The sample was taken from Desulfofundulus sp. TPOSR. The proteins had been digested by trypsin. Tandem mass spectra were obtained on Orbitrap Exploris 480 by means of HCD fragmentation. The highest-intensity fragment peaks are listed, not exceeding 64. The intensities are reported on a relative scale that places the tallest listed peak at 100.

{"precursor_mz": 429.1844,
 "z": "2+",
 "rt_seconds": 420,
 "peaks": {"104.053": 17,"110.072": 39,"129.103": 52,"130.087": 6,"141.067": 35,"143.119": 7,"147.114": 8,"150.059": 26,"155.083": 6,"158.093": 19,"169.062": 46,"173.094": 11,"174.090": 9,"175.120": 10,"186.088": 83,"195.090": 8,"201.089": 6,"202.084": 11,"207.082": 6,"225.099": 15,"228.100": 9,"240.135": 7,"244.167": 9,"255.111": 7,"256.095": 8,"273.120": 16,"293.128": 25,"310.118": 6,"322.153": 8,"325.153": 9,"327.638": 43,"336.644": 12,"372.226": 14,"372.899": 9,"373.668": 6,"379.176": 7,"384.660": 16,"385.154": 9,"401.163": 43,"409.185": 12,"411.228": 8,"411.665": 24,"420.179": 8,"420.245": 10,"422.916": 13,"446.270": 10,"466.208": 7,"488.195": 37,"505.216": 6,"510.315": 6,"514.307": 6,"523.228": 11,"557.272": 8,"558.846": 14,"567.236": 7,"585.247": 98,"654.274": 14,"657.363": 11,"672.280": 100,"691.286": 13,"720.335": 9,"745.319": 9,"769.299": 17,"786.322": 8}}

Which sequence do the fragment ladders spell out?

The precursor at m/z 429.1844, charge 2+, has a neutral mass of 856.354 Da.

Here is the y series, read from the C-terminus and starting from water plus a proton (19.018):
y1 150.059: +131.041 = M
y2 207.082: +57.023 = G
y4 401.163: +194.081 = a gap, perhaps G + H
y5 488.195: +87.032 = S
y6 585.247: +97.052 = P
y7 672.280: +87.033 = S
y8 786.322: +114.042 = N
Going from the last y ion to the whole peptide (MH+): 71.04 = A

b-ion series, N-terminus onward, starting at 1.007 (a proton):
b2 186.088: +185.081 = a gap, perhaps A + N, or G + Q
b3 273.120: +87.032 = S

Combined: ANSPS(194.081 Da)GM. These steps give only the mass of each gap.

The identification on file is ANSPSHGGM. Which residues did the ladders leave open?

194.081 Da is HG, whose residues add up to 194.080.
The peptide's calculated mass is 856.350 Da.

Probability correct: 99%
Annotated peaks:
y7	672.280
y6	585.247
b2	186.088
b2-NH3	169.062
y4	401.163
y7-H2O(2+)	327.638
immonium H	110.072
y5	488.195
y1	150.059
y6(2+)	293.128
a2	158.093
y8-NH3	769.299
immonium M	104.053
y8-H2O(2+)	384.660
b3	273.120
int. SH	225.099
y7-H2O	654.274
b8-NH3	691.286
y7(2+)	336.644
int. SPSH	409.185
int. NS	202.084
y8-NH3(2+)	385.154
int. NS-CO	174.090
b3-NH3	256.095
prec-H2O(2+)	420.179
int. HG	195.090
y8	786.322
int. PSH	322.153
y6-H2O	567.236
b3-H2O	255.111
int. PSHG	379.176
y2	207.082